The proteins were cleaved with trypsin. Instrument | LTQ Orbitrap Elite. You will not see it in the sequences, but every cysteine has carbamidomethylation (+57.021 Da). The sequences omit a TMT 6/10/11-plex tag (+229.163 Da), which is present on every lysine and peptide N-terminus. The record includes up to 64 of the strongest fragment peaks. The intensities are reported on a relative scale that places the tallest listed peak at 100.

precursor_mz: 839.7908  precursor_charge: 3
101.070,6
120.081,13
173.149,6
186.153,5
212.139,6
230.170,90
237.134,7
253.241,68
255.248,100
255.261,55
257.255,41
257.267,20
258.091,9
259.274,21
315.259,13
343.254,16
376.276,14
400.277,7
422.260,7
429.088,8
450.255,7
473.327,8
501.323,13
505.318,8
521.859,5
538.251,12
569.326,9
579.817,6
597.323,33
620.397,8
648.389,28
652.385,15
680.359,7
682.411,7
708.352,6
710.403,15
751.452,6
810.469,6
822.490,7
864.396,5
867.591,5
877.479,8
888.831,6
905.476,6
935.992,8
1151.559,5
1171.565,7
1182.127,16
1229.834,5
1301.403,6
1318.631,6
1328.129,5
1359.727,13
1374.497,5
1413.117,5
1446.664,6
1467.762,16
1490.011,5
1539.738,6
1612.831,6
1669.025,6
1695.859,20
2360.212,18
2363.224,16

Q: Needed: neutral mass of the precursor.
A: In daltons, 2516.351, from (m/z − 1.00728) × 3.

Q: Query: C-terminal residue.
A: It is lysine (K).

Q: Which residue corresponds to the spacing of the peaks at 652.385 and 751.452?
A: Measured gap 99.067 versus residue mass 99.068: a match to valine (V).

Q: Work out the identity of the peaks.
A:
mz,ion
376.276,y1
505.318,y2
652.385,y3
751.452,y4
822.490,y5
1359.727,y10
343.254,b1
400.277,b2
501.323,b3
648.389,b4
905.476,b6
579.817,b8^2+
1467.762,b11
1695.859,b13
315.259,a1
473.327,a3
620.397,a4
877.479,a6
538.251,int. PPDLD
120.081,imm. F
230.170,whole tag

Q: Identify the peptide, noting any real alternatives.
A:
1. IGTFPCPRPPDLDAVFEK, probability 99%

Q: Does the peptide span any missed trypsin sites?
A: None.